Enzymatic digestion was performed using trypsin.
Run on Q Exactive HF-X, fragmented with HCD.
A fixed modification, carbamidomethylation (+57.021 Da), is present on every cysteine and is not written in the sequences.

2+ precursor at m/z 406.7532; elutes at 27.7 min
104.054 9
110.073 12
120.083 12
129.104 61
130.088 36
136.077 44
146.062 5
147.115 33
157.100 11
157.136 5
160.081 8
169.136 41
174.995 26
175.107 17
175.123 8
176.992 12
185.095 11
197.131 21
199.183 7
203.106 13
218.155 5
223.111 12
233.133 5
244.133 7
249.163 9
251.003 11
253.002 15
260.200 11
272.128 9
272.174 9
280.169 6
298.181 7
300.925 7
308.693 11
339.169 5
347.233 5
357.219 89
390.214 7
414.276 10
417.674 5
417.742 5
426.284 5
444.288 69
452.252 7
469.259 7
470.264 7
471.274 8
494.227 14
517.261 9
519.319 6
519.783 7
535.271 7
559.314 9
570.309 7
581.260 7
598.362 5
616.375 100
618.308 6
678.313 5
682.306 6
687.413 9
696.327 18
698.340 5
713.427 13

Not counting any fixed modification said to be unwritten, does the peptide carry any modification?
None.

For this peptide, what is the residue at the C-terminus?
K, lysine.

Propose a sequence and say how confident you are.
1. VPPGTTIK | 99%

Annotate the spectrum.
{"129.104": "y1-H2O", "130.088": "y1-NH3", "147.115": "y1", "169.136": "a2", "185.095": "internal TT-H2O", "197.131": "b2", "203.106": "internal TT", "260.200": "y2", "308.693": "y6++", "357.219": "y7++", "444.288": "y4-H2O", "452.252": "b5", "470.264": "internal PGTTI", "519.319": "y5", "598.362": "y6-H2O", "616.375": "y6", "713.427": "y7"}

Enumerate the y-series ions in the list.
y1, y2, y5, y6 and y7.